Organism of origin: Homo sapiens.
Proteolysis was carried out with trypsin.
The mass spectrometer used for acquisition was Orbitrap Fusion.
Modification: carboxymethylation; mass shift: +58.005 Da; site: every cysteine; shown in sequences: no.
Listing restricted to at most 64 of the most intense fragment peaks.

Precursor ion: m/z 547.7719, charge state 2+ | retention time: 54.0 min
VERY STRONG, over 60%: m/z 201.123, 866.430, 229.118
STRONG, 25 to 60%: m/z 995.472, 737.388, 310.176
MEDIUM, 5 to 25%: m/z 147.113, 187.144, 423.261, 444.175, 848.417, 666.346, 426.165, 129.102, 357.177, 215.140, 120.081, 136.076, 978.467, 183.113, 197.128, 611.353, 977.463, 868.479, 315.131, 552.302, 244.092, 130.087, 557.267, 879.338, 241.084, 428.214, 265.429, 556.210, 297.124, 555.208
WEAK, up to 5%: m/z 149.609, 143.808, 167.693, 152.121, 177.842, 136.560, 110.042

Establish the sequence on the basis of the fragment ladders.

Precursor neutral mass is 1093.529 Da (m/z 547.7719, charge state 2+).

The y ladder begins at 19.018 (water plus a proton) and is read from the C-terminus:
y1 147.113: +128.095 = K
y2 310.176: +163.063 = Y
y3 423.261: +113.085 = L/I
y4 552.302: +129.041 = E
y5 666.346: +114.044 = N
y6 737.388: +71.042 = A
y7 866.430: +129.042 = E
y8 995.472: +129.042 = E
Beyond the last y ion, up to the whole peptide (MH+): 99.06 = V

The spectrum matches VEEANELYK, whose calculated mass is 1093.529 Da. The steps do not tell L from I, so the letters chosen there are not shown by the ladders.

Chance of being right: 99%
Fragment annotation:
| m/z | ion |
|---|---|
| 129.102 | y1-H2O |
| 130.087 | y1-NH3 |
| 136.076 | Imm-Y |
| 147.113 | y1 |
| 201.123 | a2 |
| 229.118 | b2 |
| 244.092 | internal NE |
| 310.176 | y2 |
| 315.131 | internal EAN |
| 357.177 | internal NEL |
| 423.261 | y3 |
| 428.214 | internal ANEL |
| 444.175 | internal EEAN |
| 552.302 | y4 |
| 666.346 | y5 |
| 737.388 | y6 |
| 848.417 | y7-H2O |
| 866.430 | y7 |
| 977.463 | y8-H2O |
| 995.472 | y8 |